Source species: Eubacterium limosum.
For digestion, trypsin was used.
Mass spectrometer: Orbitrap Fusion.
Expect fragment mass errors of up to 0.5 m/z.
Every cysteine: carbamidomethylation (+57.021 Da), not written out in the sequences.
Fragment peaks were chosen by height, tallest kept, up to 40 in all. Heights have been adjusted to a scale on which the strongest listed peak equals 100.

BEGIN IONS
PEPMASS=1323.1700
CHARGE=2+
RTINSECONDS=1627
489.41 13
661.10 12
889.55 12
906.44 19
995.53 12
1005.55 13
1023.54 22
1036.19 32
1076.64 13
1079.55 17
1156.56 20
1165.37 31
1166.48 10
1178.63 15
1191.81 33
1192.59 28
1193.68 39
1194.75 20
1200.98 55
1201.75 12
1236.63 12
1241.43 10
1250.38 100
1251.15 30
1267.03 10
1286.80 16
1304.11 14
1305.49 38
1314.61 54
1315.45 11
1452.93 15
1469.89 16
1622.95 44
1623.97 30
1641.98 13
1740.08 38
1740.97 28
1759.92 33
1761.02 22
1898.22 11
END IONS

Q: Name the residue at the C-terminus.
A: It is lysine (K).

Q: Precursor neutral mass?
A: In daltons, 2644.325, from (m/z − 1.00728) × 2.

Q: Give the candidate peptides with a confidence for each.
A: LFNSISSHHGLQFTAVNTSDTAAVK
Certainty: 99%
Could also be: none

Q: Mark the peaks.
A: y5 (489.41); y9 (906.44); y11 (1076.64); y14 (1452.93); y16 (1622.95); y17 (1759.92); y20++ (1036.19); y24++ (1267.03); b9 (1023.54); b11 (1193.68); b16 (1740.08); b22++ (1165.37); b23++ (1200.98); b24++ (1250.38); y9-NH3 (889.55); a9 (995.53); y10 or b9-H2O (1005.55); prec-H2O++ (1314.61); b11 isotope (1194.75); y16 isotope (1623.97); b16 isotope (1740.97); y17 isotope (1761.02)

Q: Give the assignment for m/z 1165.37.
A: m/z 1165.37 is identified as b22++, representing the first 22 residues (LFNSISSHHGLQFTAVNTSDTA), charge 2+.